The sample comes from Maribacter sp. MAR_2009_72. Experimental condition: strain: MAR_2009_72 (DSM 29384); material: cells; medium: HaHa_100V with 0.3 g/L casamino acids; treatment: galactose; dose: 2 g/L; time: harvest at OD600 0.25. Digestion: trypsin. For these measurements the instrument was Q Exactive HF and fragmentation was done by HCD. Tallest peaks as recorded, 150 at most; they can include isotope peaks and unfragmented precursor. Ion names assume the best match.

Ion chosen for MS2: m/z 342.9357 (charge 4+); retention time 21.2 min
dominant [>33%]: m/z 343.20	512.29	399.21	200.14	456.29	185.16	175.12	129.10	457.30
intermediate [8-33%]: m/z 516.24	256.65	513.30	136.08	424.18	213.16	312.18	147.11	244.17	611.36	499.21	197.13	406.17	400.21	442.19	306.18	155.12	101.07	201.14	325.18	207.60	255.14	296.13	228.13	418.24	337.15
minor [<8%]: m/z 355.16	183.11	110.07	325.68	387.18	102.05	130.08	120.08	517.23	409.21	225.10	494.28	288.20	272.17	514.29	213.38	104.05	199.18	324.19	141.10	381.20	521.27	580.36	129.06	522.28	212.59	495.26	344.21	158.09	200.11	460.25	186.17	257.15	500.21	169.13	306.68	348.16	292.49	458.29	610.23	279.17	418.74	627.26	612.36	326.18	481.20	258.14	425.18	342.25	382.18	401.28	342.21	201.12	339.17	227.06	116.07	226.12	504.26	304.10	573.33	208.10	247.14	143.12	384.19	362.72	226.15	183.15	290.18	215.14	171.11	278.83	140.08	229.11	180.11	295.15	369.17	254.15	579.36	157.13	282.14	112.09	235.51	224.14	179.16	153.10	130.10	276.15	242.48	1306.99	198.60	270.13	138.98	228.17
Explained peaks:
  175.12 y1 +R
  312.18 y2 +H
  399.21 y3 +S
  200.11 y3^2
  512.29 y4 +L
  256.65 y4^2
  611.36 y5 +V
  306.18 y5^2
  158.09 y1-NH3
  381.20 y3-H2O
  494.28 y4-H2O
  495.26 y4-NH3
  227.06 b2-H2O
  442.19 b4-H2O
  499.21 b5-H2O
  102.05 a1
  101.07 immonium Q
  110.07 immonium H
  112.09 immonium R-NH3
  257.15 y4^2 13C
  306.68 y5^2 13C
  400.21 y3 13C
  500.21 b5-H2O 13C
  513.30 y4 13C
  612.36 y5 13C
Top candidate: EDKSGQLVLSHR
How sure: 0.99
Modifications: none | Chemical formula: C57H97N19O20 | Share of listed intensity explained: 33% | Bonds covered: 5 of 11 | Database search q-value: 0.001